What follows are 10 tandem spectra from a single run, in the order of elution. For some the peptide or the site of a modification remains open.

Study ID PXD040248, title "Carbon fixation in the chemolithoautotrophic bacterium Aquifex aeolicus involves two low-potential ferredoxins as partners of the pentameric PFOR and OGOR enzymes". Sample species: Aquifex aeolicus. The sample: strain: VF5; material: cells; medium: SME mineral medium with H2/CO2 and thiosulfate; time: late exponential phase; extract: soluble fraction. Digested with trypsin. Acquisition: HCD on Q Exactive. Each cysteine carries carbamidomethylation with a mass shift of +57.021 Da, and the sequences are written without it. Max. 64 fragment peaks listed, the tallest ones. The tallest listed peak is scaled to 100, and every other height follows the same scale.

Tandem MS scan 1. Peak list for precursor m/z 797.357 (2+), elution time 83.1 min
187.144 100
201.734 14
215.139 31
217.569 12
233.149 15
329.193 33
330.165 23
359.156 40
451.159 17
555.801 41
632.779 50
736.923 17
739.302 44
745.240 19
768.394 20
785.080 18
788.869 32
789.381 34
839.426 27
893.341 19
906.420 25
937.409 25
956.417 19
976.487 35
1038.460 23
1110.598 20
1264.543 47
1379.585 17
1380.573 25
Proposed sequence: TIDPETCE[Methyl]FKPQD
P(correct): 0.30
Other possibilities: TIDPETCEFK[Methyl]PQD (0.10)
Too few site-determining ions to place the modification firmly.
Peaks accounted for (best match):
187.144 100 a2
201.734 14 none
215.139 31 b2
217.569 12 none
233.149 15 none
329.193 33 none
330.165 23 b3
359.156 40 y3
451.159 17 none
555.801 41 none
632.779 50 y10++
736.923 17 none
739.302 44 none
745.240 19 none
768.394 20 none
785.080 18 none
788.869 32 none
789.381 34 none
839.426 27 none
893.341 19 none
906.420 25 none
937.409 25 y7
956.417 19 none
976.487 35 none
1038.460 23 y8
1110.598 20 none
1264.543 47 y10
1379.585 17 y11
1380.573 25 none

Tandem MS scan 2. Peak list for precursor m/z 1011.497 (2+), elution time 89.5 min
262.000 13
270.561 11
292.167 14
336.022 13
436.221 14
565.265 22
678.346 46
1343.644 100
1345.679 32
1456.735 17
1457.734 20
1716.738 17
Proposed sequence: GSYKELPSSGTTNFYLEK via the M+1 peak
P(correct): 0.60
Other possibilities: nothing close
Peaks accounted for:
262.000 13 none
270.561 11 none
292.167 14 internal YK
336.022 13 none
436.221 14 b4
565.265 22 b5
678.346 46 b6
1343.644 100 y12
1345.679 32 none
1456.735 17 y13
1457.734 20 y13 13C
1716.738 17 none

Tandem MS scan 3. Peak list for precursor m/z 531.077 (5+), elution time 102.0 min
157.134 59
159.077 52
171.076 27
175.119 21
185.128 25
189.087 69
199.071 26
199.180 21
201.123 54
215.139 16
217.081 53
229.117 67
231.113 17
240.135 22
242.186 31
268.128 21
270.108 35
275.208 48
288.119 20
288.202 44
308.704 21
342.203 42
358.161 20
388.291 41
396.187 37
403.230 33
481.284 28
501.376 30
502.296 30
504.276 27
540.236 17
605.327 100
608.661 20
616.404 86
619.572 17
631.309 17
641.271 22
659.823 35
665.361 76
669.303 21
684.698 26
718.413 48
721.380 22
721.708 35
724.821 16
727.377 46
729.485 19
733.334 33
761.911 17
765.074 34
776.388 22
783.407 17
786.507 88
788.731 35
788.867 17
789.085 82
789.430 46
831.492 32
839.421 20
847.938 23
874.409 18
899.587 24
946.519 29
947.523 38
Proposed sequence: ASEALEDLKGDN[Deamidated]HDQQLGIDIIKK
P(correct): 0.65
Other possibilities: ASEALEDLKGDNHDQ[Deamidated]QLGIDIIKK (0.15); ASEALEDLKGDNHDQQ[Deamidated]LGIDIIKK (0.15)
Too few site-determining ions to place the modification firmly.
Peaks accounted for (best match):
157.134 59 none
159.077 52 b2
171.076 27 none
175.119 21 none
185.128 25 none
189.087 69 none
199.071 26 none
199.180 21 none
201.123 54 none
215.139 16 none
217.081 53 none
229.117 67 none
231.113 17 none
240.135 22 none
242.186 31 none
268.128 21 none
270.108 35 b3-H2O
275.208 48 y2
288.119 20 b3
288.202 44 none
308.704 21 y5++
342.203 42 internal IDI
358.161 20 internal LED
388.291 41 y3
396.187 37 none
403.230 33 none
481.284 28 none
501.376 30 y4
502.296 30 none
504.276 27 none
540.236 17 none
605.327 100 none
608.661 20 none
616.404 86 y5
619.572 17 none
631.309 17 none
641.271 22 none
659.823 35 none
665.361 76 none
669.303 21 none
684.698 26 none
718.413 48 none
721.380 22 none
721.708 35 none
724.821 16 none
727.377 46 y19+++
729.485 19 y6
733.334 33 none
761.911 17 y13++
765.074 34 y20+++
776.388 22 none
783.407 17 none
786.507 88 y7
788.731 35 none
788.867 17 none
789.085 82 none
789.430 46 none
831.492 32 none
839.421 20 y15-NH3++
847.938 23 y15++
874.409 18 none
899.587 24 y8
946.519 29 none
947.523 38 none

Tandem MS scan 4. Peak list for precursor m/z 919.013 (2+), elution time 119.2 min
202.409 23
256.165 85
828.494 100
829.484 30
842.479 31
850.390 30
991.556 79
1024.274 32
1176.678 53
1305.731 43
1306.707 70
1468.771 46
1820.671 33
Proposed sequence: ALALYEGKYPLTAALSR
P(correct): 0.90
Other possibilities: nothing close
Peaks accounted for:
202.409 23 none
256.165 85 b3
828.494 100 y8
829.484 30 none
842.479 31 none
850.390 30 none
991.556 79 y9
1024.274 32 none
1176.678 53 y11
1305.731 43 y12
1306.707 70 none
1468.771 46 y13
1820.671 33 none

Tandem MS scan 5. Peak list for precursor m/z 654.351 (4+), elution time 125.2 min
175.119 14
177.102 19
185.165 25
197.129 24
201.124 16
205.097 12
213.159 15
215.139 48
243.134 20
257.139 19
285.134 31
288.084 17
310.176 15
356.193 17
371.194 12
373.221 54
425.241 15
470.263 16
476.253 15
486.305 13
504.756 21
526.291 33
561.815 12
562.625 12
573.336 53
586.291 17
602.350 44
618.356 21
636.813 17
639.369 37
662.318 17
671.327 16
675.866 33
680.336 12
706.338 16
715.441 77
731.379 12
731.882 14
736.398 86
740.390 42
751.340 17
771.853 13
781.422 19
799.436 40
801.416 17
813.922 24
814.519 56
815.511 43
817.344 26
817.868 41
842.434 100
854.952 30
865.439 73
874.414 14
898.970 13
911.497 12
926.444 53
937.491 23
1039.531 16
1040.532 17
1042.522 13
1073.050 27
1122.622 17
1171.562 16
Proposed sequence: EIVKPYSIGFEDLGKEIEQKYK via the M+1 peak
P(correct): 0.90
Other possibilities: nothing close
Peaks accounted for:
175.119 14 none
177.102 19 none
185.165 25 none
197.129 24 none
201.124 16 none
205.097 12 none
213.159 15 none
215.139 48 a2
243.134 20 b2
257.139 19 none
285.134 31 none
288.084 17 none
310.176 15 y2
356.193 17 none
371.194 12 internal IEQ
373.221 54 none
425.241 15 none
470.263 16 none
476.253 15 internal KPYS
486.305 13 none
504.756 21 none
526.291 33 none
561.815 12 y9++
562.625 12 none
573.336 53 none
586.291 17 none
602.350 44 none
618.356 21 y10++
636.813 17 none
639.369 37 none
662.318 17 none
671.327 16 none
675.866 33 y11++
680.336 12 none
706.338 16 none
715.441 77 none
731.379 12 y12-H2O++
731.882 14 y12-NH3++
736.398 86 none
740.390 42 y12++
751.340 17 none
771.853 13 none
781.422 19 none
799.436 40 b7-H2O
801.416 17 none
813.922 24 y13++
814.519 56 none
815.511 43 none
817.344 26 none
817.868 41 none
842.434 100 y14++
854.952 30 none
865.439 73 none
874.414 14 none
898.970 13 y15++
911.497 12 none
926.444 53 none
937.491 23 y7
1039.531 16 none
1040.532 17 none
1042.522 13 none
1073.050 27 none
1122.622 17 y9
1171.562 16 none

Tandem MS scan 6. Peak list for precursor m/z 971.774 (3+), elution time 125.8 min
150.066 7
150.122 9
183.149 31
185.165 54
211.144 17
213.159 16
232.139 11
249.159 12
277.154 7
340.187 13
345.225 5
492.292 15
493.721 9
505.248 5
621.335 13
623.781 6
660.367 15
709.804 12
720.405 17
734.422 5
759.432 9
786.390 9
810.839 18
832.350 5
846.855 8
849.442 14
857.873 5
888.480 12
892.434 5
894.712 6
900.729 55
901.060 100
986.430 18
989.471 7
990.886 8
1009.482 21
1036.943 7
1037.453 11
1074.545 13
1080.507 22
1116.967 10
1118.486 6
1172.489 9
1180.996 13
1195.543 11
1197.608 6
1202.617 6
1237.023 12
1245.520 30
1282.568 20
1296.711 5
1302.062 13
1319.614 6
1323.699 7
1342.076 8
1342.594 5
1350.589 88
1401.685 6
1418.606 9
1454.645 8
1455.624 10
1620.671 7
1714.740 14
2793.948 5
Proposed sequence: VIPLEQCSRDPYGDSDACEVEFLGR via the M+1 peak
P(correct): 0.99
Other possibilities: nothing close
Peaks accounted for:
150.066 7 none
150.122 9 none
183.149 31 internal IP-CO
185.165 54 a2
211.144 17 internal IP
213.159 16 b2
232.139 11 y2
249.159 12 none
277.154 7 none
340.187 13 internal PLE
345.225 5 y3
492.292 15 y4
493.721 9 none
505.248 5 y8++
621.335 13 y5
623.781 6 none
660.367 15 none
709.804 12 none
720.405 17 y6
734.422 5 none
759.432 9 none
786.390 9 none
810.839 18 none
832.350 5 none
846.855 8 none
849.442 14 y7
857.873 5 y15++
888.480 12 none
892.434 5 none
894.712 6 none
900.729 55 y23+++
901.060 100 y23+++ 13C
986.430 18 none
989.471 7 none
990.886 8 none
1009.482 21 y8
1036.943 7 y18++
1037.453 11 y18++ 13C
1074.545 13 none
1080.507 22 y9
1116.967 10 y19++
1118.486 6 none
1172.489 9 y20-NH3++
1180.996 13 y20++
1195.543 11 y10
1197.608 6 none
1202.617 6 none
1237.023 12 y21-NH3++
1245.520 30 y21++
1282.568 20 y11
1296.711 5 none
1302.062 13 y22++
1319.614 6 none
1323.699 7 none
1342.076 8 y23-NH3++
1342.594 5 none
1350.589 88 y23++
1401.685 6 none
1418.606 9 none
1454.645 8 none
1455.624 10 none
1620.671 7 none
1714.740 14 y15
2793.948 5 none

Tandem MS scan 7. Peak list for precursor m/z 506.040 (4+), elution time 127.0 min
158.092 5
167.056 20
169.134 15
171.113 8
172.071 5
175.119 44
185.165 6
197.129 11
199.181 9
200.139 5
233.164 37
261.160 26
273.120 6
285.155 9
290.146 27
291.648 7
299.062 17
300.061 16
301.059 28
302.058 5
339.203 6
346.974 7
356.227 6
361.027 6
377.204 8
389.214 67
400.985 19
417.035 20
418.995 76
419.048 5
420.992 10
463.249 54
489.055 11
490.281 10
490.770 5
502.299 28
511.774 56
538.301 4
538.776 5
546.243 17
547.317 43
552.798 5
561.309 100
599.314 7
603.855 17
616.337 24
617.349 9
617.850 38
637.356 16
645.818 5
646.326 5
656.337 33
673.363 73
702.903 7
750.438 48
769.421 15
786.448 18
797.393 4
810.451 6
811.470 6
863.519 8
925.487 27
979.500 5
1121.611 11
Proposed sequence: KGGILFGHDPVILGNLVDR via the M+1 peak
P(correct): 0.99
Other possibilities: nothing close
Peaks accounted for:
158.092 5 y1-NH3
167.056 20 none
169.134 15 internal PV-CO
171.113 8 internal GI
172.071 5 internal GN
175.119 44 y1
185.165 6 none
197.129 11 internal PV
199.181 9 none
200.139 5 none
233.164 37 internal LF-CO
261.160 26 internal LF
273.120 6 y2-NH3
285.155 9 internal LGN
290.146 27 y2
291.648 7 none
299.062 17 none
300.061 16 none
301.059 28 none
302.058 5 none
339.203 6 b4-NH3
346.974 7 none
356.227 6 b4
361.027 6 none
377.204 8 none
389.214 67 y3
400.985 19 none
417.035 20 none
418.995 76 none
419.048 5 none
420.992 10 none
463.249 54 b9++
489.055 11 none
490.281 10 none
490.770 5 none
502.299 28 y4
511.774 56 b10++
538.301 4 none
538.776 5 none
546.243 17 none
547.317 43 none
552.798 5 b11-NH3++
561.309 100 b11++
599.314 7 y5-NH3
603.855 17 none
616.337 24 y5
617.349 9 none
617.850 38 b12++
637.356 16 none
645.818 5 none
646.326 5 none
656.337 33 y6-NH3
673.363 73 y6
702.903 7 b14++
750.438 48 none
769.421 15 y7-NH3
786.448 18 y7
797.393 4 none
810.451 6 none
811.470 6 none
863.519 8 none
925.487 27 b9
979.500 5 none
1121.611 11 b11

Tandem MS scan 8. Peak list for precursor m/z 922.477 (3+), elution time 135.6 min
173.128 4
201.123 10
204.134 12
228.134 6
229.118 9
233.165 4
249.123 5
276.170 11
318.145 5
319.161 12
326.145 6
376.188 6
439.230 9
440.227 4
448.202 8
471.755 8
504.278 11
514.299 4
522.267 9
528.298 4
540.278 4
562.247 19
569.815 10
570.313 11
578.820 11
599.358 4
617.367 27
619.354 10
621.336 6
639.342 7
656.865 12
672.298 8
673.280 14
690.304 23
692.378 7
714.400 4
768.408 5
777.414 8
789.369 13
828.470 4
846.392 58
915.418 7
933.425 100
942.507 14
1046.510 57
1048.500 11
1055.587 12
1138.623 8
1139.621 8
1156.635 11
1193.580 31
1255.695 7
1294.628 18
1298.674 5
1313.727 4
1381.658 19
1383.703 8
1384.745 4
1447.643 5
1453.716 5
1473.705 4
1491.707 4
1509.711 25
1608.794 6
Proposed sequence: IDFKLPNNLTVGASTFISGVQNEDGK via the M+1 peak
P(correct): 0.99
Other possibilities: nothing close
Peaks accounted for:
173.128 4 none
201.123 10 a2
204.134 12 y2
228.134 6 internal NL
229.118 9 b2
233.165 4 none
249.123 5 internal TF
276.170 11 internal FK
318.145 5 none
319.161 12 y3
326.145 6 internal PNN
376.188 6 b3
439.230 9 internal LPNN
440.227 4 none
448.202 8 y4
471.755 8 b8++
504.278 11 b4
514.299 4 none
522.267 9 none
528.298 4 b9++
540.278 4 internal PNNLT
562.247 19 y5
569.815 10 b10-H2O++
570.313 11 b10-NH3++
578.820 11 b10++
599.358 4 b5-H2O
617.367 27 b5
619.354 10 b11-H2O++
621.336 6 none
639.342 7 internal PNNLTV
656.865 12 b12++
672.298 8 y6-H2O
673.280 14 y6-NH3
690.304 23 y6
692.378 7 b13++
714.400 4 none
768.408 5 none
777.414 8 b15-H2O++
789.369 13 y7
828.470 4 b7
846.392 58 y8
915.418 7 y9-H2O
933.425 100 y9
942.507 14 b8
1046.510 57 y10
1048.500 11 none
1055.587 12 b9
1138.623 8 b10-H2O
1139.621 8 b10-NH3
1156.635 11 b10
1193.580 31 y11
1255.695 7 b11
1294.628 18 y12
1298.674 5 none
1313.727 4 none
1381.658 19 y13
1383.703 8 none
1384.745 4 none
1447.643 5 none
1453.716 5 none
1473.705 4 none
1491.707 4 y15-H2O
1509.711 25 y15
1608.794 6 y16

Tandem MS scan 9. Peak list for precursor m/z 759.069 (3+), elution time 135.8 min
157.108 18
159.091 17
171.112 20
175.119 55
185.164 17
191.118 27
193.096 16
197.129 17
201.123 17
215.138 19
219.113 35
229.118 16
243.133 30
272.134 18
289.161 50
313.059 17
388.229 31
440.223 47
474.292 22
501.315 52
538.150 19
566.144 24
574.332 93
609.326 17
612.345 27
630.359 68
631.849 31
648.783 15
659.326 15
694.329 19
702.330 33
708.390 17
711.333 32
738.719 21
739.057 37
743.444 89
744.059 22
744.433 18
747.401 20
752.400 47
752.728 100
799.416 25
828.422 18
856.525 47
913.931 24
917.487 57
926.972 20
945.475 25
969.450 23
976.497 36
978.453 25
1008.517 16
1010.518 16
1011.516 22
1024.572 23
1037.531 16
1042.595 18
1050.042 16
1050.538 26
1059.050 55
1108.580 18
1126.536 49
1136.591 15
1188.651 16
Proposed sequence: RPADIESLEDAERVVTAVFR via the M+2 peak
P(correct): 0.90
Other possibilities: nothing close
Peaks accounted for:
157.108 18 y1-H2O
159.091 17 none
171.112 20 none
175.119 55 y1
185.164 17 none
191.118 27 none
193.096 16 none
197.129 17 none
201.123 17 none
215.138 19 none
219.113 35 none
229.118 16 none
243.133 30 none
272.134 18 none
289.161 50 none
313.059 17 none
388.229 31 none
440.223 47 b4
474.292 22 y8++
501.315 52 none
538.150 19 none
566.144 24 none
574.332 93 y10++
609.326 17 none
612.345 27 none
630.359 68 none
631.849 31 y11++
648.783 15 none
659.326 15 none
694.329 19 none
702.330 33 none
708.390 17 none
711.333 32 none
738.719 21 none
739.057 37 none
743.444 89 none
744.059 22 none
744.433 18 none
747.401 20 none
752.400 47 precursor-H2O+++
752.728 100 precursor-NH3+++
799.416 25 none
828.422 18 none
856.525 47 none
913.931 24 none
917.487 57 y16++
926.972 20 b17++
945.475 25 none
969.450 23 none
976.497 36 b18++
978.453 25 none
1008.517 16 none
1010.518 16 y18++
1011.516 22 b9
1024.572 23 none
1037.531 16 none
1042.595 18 none
1050.042 16 b19++
1050.538 26 y19-NH3++
1059.050 55 y19++
1108.580 18 none
1126.536 49 b10
1136.591 15 none
1188.651 16 none

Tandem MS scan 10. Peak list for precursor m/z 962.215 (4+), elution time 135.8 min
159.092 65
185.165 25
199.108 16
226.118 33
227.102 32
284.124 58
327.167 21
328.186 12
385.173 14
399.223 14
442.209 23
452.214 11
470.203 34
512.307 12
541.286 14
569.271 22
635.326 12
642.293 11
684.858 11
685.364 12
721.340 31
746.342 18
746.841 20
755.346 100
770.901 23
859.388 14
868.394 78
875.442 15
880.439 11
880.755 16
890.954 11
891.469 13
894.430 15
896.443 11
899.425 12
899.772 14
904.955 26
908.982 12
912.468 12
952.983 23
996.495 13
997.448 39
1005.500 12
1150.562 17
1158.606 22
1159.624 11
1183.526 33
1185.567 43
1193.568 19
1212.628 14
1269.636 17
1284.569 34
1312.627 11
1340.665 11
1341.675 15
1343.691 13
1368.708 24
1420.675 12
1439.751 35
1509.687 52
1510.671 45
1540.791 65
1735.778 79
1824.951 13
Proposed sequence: LVDALQTADREGVATPADWVPEPQTWEFTEENTK via the M+2 peak
P(correct): 0.99
Other possibilities: nothing close
Peaks accounted for:
159.092 65 Imm-W
185.165 25 a2
199.108 16 internal TP
226.118 33 internal PQ
227.102 32 internal PE
284.124 58 internal PAD
327.167 21 internal PQT
328.186 12 b3
385.173 14 internal TPAD
399.223 14 b4
442.209 23 none
452.214 11 internal PEPQ
470.203 34 internal PADW
512.307 12 b5
541.286 14 none
569.271 22 internal PADWV
635.326 12 b12++
642.293 11 none
684.858 11 b13++
685.364 12 b13++ 13C
721.340 31 y6
746.342 18 y12-H2O++
746.841 20 y12-NH3++
755.346 100 y12++
770.901 23 b15++
859.388 14 y14-H2O++
868.394 78 y7
875.442 15 none
880.439 11 none
880.755 16 none
890.954 11 none
891.469 13 none
894.430 15 none
896.443 11 none
899.425 12 none
899.772 14 none
904.955 26 none
908.982 12 none
912.468 12 b18++
952.983 23 none
996.495 13 b19-H2O++
997.448 39 y8
1005.500 12 b19++
1150.562 17 none
1158.606 22 none
1159.624 11 none
1183.526 33 y9
1185.567 43 none
1193.568 19 none
1212.628 14 b11
1269.636 17 b12
1284.569 34 y10
1312.627 11 none
1340.665 11 none
1341.675 15 none
1343.691 13 none
1368.708 24 b13
1420.675 12 none
1439.751 35 b14
1509.687 52 y12
1510.671 45 none
1540.791 65 b15
1735.778 79 y14
1824.951 13 none